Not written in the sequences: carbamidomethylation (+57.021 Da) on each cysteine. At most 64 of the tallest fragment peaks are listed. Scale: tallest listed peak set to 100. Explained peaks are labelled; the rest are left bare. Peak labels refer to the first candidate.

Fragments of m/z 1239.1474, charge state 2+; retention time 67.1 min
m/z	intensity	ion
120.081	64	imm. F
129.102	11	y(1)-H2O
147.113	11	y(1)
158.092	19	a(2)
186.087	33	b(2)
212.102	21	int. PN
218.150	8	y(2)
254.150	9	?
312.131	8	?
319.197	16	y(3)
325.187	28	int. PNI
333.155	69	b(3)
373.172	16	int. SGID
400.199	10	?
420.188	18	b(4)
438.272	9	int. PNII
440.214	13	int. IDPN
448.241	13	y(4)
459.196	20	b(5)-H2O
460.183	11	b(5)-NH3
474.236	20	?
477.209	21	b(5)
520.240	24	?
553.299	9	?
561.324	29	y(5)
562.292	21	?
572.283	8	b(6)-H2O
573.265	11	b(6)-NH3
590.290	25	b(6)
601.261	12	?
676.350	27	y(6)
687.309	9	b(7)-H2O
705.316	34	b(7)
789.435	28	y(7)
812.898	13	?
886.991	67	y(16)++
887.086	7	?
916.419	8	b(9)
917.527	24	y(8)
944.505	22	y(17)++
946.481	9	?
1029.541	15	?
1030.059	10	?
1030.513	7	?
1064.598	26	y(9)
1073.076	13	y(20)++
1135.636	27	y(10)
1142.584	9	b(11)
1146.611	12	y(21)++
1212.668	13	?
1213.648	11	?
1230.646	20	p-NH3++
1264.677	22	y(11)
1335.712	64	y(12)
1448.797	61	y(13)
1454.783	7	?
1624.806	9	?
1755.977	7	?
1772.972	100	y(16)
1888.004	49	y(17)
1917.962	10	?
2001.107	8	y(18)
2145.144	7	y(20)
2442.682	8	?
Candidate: NAFSGIDPNIIAEAFKIDIETAK
Estimated probability: 99%
Explained intensity: 82%
Organism: Brassica napus

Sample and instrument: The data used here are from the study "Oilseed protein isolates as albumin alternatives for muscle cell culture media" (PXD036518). The sample: organism: Brassica napus; material: rapeseed protein isolate; extract: alkaline extraction, acid precipitation, soluble at pH 7.2, ultrafiltration 3 kDa. Proteins were digested with trypsin. Instrument = Orbitrap Exploris 480; fragmentation = HCD.